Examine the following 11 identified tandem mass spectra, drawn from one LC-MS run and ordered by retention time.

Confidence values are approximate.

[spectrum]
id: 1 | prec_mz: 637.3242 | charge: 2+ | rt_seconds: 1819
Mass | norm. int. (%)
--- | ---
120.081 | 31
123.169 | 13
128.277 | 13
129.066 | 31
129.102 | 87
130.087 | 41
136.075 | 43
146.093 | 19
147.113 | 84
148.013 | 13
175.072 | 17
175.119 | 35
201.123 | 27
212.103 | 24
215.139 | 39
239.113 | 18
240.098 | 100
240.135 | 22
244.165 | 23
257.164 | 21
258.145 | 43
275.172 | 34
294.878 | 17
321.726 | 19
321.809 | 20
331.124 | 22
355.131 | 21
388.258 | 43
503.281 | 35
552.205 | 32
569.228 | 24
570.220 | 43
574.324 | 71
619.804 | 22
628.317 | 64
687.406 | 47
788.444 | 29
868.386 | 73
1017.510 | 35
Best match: QQDNTLADLQK
Confidence: near certain, 99%
Ion assignments:
147.11  y1
275.17  y2
388.26  y3
503.28  y4
574.32  y5
687.41  y6
788.44  y7
1017.51  y9
129.10  y1-H2O
130.09  y1-NH3
258.15  y2-NH3
239.11  b2-H2O
240.10  b2-NH3
355.13  b3-NH3
569.23  b5-H2O
570.22  b5-NH3
868.39  b8-H2O
628.32  p-H2O++
215.14  TL internal
331.12  DNT internal

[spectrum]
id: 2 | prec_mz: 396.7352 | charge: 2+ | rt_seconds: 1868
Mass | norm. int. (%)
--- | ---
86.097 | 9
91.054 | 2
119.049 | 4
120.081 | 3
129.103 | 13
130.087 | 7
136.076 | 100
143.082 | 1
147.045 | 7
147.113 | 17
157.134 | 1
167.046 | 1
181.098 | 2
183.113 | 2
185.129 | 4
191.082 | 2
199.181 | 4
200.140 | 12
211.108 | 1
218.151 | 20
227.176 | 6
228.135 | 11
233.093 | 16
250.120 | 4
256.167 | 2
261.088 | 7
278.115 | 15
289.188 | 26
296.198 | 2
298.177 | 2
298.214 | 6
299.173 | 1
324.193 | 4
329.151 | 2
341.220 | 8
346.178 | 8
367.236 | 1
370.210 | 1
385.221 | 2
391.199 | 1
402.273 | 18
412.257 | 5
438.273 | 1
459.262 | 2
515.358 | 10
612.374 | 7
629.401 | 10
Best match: YNILAAK
Confidence: near certain, 99%
Ion assignments:
147.11  y1
218.15  y2
289.19  y3
402.27  y4
515.36  y5
629.40  y6
278.12  b2
391.20  b3
129.10  y1-H2O
130.09  y1-NH3
200.14  y2-H2O
612.37  y6-NH3
261.09  b2-NH3
250.12  a2
143.08  AA internal
157.13  LA-CO internal
185.13  LA internal
199.18  IL-CO internal
227.18  IL internal
228.14  NI internal
256.17  LAA internal
298.21  ILA internal
341.22  NIL internal
412.26  NILA internal
86.10  immonium L/I
136.08  immonium Y

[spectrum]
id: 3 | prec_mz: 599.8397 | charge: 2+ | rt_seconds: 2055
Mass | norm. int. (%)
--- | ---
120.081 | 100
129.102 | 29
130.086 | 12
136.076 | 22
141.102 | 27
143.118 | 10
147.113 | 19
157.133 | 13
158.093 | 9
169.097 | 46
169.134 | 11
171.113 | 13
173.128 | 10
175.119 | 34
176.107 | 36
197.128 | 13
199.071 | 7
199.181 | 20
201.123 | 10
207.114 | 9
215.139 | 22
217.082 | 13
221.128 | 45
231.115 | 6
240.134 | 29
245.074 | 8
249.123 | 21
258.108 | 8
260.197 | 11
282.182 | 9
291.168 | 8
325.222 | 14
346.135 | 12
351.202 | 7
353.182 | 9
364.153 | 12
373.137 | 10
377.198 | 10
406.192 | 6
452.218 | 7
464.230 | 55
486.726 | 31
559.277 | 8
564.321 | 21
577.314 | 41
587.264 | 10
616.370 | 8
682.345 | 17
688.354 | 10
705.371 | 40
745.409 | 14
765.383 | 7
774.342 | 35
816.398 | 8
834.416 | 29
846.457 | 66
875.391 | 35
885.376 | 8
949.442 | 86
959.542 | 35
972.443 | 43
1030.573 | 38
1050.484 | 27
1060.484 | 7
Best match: APAITEEQVIK
Confidence: near certain, 99%
Ion assignments:
147.11  y1
260.20  y2
616.37  y5
745.41  y6
846.46  y7
959.54  y8
1030.57  y9
564.32  y10++
169.10  b2
240.13  b3
129.10  y1-H2O
130.09  y1-NH3
141.10  a2
282.18  PAI internal

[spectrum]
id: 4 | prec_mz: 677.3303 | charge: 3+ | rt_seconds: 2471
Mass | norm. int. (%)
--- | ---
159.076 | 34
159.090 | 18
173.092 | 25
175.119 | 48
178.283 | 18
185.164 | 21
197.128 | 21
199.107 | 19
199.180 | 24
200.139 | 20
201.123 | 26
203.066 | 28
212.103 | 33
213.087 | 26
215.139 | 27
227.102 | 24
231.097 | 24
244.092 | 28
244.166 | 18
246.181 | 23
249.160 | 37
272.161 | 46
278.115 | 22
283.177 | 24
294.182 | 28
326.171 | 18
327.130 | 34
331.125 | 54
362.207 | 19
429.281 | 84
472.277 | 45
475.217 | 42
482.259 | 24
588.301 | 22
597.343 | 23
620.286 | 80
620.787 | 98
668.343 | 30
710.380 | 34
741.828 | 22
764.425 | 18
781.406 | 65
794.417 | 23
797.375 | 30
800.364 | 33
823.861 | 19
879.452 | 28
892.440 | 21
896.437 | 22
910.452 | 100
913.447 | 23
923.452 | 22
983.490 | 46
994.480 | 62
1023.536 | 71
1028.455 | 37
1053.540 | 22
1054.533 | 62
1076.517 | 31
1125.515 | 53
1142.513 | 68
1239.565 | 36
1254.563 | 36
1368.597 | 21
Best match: TGIIYNNEMDDFSTPGKK
Confidence: very likely, 90%
Ion assignments:
429.28  y4
764.43  y7
879.45  y8
994.48  y9
1125.52  y10
1254.56  y11
1368.60  y12
741.83  y13++
159.08  b2
272.16  b3
244.17  a3

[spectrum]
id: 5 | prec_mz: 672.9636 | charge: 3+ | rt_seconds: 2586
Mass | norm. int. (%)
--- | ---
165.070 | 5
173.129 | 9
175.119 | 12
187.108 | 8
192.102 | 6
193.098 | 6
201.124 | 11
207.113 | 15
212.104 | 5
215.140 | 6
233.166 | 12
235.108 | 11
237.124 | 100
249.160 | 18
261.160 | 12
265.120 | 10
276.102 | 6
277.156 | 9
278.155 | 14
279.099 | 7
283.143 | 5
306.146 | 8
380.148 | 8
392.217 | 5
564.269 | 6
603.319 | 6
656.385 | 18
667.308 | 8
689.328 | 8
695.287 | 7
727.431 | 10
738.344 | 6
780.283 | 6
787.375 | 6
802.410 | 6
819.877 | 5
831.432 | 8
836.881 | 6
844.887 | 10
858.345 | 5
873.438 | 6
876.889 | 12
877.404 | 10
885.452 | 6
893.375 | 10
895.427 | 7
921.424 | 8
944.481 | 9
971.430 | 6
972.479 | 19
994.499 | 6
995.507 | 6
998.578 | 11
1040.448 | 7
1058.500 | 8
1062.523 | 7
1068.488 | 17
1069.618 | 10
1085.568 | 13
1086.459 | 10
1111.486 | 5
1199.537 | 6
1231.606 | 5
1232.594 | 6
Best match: TYDVNNDHYLDLM(+15.99)EMK
Confidence: very likely, 85%
Alternatives: something unlisted, long shot, 15%
Ion assignments:
278.16  y2
895.43  y7
1058.50  y8
876.89  y14++
265.12  b2
380.15  b3
603.32  y5-CH4SO
831.43  y7-CH4SO
994.50  y8-CH4SO
844.89  y14-CH4SO++
237.12  a2
995.51  y8-CH4SO isotope

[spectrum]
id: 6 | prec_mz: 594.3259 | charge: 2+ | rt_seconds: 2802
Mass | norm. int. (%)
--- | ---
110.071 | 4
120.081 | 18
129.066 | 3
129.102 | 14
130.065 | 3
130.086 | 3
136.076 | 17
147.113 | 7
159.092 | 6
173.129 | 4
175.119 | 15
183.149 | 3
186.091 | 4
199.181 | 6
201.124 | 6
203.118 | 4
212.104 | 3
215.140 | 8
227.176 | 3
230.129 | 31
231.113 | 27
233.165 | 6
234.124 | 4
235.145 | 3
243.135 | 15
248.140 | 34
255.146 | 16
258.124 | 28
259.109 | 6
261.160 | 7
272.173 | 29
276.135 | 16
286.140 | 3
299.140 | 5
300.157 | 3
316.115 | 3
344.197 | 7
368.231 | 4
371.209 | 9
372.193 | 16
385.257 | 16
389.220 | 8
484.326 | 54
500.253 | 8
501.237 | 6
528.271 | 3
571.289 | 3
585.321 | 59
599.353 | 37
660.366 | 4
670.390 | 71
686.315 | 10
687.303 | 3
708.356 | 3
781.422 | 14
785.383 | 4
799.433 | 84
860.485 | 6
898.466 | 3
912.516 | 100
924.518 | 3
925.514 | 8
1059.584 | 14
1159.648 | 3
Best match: QFLEADVLPR
Confidence: near certain, 99%
Ion assignments:
175.12  y1
272.17  y2
385.26  y3
484.33  y4
599.35  y5
670.39  y6
799.43  y7
912.52  y8
1059.58  y9
276.14  b2
389.22  b3
255.15  y2-NH3
368.23  y3-NH3
781.42  y7-H2O
258.12  b2-H2O
259.11  b2-NH3
371.21  b3-H2O
372.19  b3-NH3
500.25  b4-H2O
501.24  b4-NH3
571.29  b5-H2O
686.32  b6-H2O
687.30  b6-NH3
785.38  b7-H2O
898.47  b8-H2O
248.14  a2
585.32  p-H2O++
215.14  LE-CO internal
233.17  FL-CO internal
243.14  LE internal
261.16  FL internal
286.14  ADV internal
316.12  EAD internal
120.08  immonium F

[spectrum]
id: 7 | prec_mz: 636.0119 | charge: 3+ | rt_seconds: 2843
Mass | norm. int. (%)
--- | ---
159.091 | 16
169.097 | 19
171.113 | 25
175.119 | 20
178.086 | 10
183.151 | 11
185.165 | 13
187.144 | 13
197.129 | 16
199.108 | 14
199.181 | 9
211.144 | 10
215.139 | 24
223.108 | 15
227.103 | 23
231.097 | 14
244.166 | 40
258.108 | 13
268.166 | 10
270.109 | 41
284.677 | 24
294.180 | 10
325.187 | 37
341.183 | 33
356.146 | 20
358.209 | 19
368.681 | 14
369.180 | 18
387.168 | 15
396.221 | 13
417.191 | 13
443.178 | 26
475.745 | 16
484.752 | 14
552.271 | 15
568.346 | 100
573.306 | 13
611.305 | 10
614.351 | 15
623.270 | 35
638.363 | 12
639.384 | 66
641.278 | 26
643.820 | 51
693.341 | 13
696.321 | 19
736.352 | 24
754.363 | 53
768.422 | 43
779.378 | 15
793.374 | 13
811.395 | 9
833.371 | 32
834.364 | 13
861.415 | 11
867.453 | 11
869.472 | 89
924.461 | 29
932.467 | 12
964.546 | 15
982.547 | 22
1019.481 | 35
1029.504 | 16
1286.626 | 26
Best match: VAPEESPTLLTEAPLNPK
Confidence: near certain, 99%
Ion assignments:
244.17  y2
358.21  y3
568.35  y5
284.68  y5++
639.38  y6
768.42  y7
869.47  y8
982.55  y9
171.11  b2
268.17  b3
924.46  b9
341.18  y3-NH3
964.55  y9-H2O
638.36  y12-H2O++
793.37  b8-H2O
325.19  PLN internal
356.15  PEE internal
443.18  PEES internal
641.28  PEESPT internal

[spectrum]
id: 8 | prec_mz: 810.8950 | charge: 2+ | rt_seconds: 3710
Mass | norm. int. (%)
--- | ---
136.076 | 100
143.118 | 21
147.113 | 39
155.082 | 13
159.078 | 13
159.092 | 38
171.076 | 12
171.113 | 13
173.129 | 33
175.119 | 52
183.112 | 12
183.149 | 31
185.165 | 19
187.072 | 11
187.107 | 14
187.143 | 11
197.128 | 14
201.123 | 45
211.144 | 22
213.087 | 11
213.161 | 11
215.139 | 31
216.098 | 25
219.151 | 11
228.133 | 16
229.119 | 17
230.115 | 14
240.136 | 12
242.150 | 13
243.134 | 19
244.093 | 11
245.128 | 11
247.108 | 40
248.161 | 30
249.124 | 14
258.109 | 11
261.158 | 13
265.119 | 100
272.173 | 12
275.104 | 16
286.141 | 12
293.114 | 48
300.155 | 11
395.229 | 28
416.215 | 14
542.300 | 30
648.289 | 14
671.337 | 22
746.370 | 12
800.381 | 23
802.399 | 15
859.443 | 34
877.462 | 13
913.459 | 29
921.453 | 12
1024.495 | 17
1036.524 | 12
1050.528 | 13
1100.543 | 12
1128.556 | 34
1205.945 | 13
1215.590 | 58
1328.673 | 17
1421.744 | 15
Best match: EYLSSQLEEFFTK
Confidence: near certain, 99%
Ion assignments:
147.11  y1
248.16  y2
395.23  y3
542.30  y4
671.34  y5
800.38  y6
913.46  y7
1128.56  y9
1215.59  y10
1328.67  y11
746.37  y12++
293.11  b2
1024.50  y8-NH3
275.10  b2-H2O
265.12  a2
173.13  LS-CO internal
183.11  LS-H2O internal
201.12  LS internal
215.14  LE-CO internal
216.10  SQ internal
242.15  QL internal
243.13  LE internal
249.12  FT internal
416.22  LSSQ internal
136.08  immonium Y

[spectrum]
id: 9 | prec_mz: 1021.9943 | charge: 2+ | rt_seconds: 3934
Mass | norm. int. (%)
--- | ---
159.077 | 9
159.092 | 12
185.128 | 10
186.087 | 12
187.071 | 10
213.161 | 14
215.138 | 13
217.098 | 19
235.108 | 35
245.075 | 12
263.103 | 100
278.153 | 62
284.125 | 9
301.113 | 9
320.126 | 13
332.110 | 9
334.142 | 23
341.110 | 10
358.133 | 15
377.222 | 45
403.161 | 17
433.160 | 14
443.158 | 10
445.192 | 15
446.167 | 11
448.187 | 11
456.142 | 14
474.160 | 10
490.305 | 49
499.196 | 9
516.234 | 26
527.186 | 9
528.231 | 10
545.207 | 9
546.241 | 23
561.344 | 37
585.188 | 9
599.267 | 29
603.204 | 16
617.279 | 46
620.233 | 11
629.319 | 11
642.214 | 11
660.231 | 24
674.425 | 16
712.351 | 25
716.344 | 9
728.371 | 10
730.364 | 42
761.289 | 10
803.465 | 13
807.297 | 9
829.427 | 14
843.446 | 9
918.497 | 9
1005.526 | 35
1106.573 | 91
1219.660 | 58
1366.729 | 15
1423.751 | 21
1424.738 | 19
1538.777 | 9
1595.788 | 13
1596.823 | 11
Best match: FDQSGDGFITGDELALVMK
Confidence: very likely, 90%
Ion assignments:
278.15  y2
377.22  y3
490.31  y4
561.34  y5
674.43  y6
803.47  y7
918.50  y8
263.10  b2
235.11  a2
320.13  DGF internal

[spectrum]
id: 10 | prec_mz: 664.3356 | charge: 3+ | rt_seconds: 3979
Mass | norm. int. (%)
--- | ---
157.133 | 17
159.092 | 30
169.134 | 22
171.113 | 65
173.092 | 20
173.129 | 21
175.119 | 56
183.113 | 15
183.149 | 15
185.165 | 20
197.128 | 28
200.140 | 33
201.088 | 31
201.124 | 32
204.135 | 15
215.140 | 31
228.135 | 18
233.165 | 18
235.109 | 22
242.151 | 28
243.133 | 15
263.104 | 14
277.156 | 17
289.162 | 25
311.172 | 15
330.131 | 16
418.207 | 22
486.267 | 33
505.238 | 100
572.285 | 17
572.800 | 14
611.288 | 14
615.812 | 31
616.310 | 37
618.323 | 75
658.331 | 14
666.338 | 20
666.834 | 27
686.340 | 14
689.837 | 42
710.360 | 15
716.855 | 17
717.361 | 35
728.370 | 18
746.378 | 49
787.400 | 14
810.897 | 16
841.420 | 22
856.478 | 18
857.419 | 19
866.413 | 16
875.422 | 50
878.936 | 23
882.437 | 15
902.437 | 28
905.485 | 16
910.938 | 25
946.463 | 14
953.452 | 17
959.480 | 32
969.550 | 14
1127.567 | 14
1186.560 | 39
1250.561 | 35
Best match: GLAEEIKDLM(+15.99)EQISEGGR
Confidence: very likely, 90%
Ion assignments:
175.12  y1
289.16  y3
418.21  y4
505.24  y5
618.32  y6
746.38  y7
875.42  y8
1250.56  y11
689.84  y12++
810.90  y14++
910.94  y16++
171.11  b2
242.15  b3
787.40  b14++
728.37  y7-H2O
857.42  y8-H2O
866.41  y15-H2O++
878.94  y16-CH4SO++
902.44  y16-NH3++
658.33  p-H2O+++
173.09  AE-CO internal
173.13  IS-CO internal
183.11  IS-H2O internal
201.09  AE internal
201.12  IS internal
215.14  EI-CO internal
243.13  EI internal
330.13  AEE internal

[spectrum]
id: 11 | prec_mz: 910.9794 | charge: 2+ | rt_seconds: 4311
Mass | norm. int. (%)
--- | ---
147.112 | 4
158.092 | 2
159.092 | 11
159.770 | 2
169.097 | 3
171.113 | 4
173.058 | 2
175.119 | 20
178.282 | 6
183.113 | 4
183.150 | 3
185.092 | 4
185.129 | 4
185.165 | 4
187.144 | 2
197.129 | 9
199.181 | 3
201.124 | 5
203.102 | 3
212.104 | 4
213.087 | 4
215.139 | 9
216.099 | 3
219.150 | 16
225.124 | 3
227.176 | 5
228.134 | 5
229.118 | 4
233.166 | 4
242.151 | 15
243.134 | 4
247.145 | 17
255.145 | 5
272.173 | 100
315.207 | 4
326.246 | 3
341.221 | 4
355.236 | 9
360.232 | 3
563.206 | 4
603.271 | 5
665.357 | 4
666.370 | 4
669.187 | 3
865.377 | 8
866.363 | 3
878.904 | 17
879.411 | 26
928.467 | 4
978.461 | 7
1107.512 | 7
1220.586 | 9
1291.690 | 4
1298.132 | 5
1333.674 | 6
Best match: FVLQLLELFDSEDPR
Confidence: near certain, 99%
Ion assignments:
175.12  y1
272.17  y2
603.27  y5
865.38  y7
978.46  y8
1107.51  y9
1220.59  y10
1333.67  y11
247.15  b2
360.23  b3
158.09  y1-NH3
255.15  y2-NH3
219.15  a2
185.09  DP-CO internal
199.18  LL-CO internal
213.09  DP internal
215.14  LE-CO internal
225.12  LE-H2O internal
227.18  LL internal
242.15  LQ internal
243.13  LE internal
341.22  VLQ internal
355.24  LQL internal

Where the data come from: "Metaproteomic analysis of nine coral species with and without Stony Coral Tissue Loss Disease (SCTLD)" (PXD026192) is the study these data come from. Sample conditions: organism: Pseudodiploria strigosa; material: coral nubbin (tissue with skeleton). Digestion: trypsin. These spectra were measured on Orbitrap Fusion Lumos.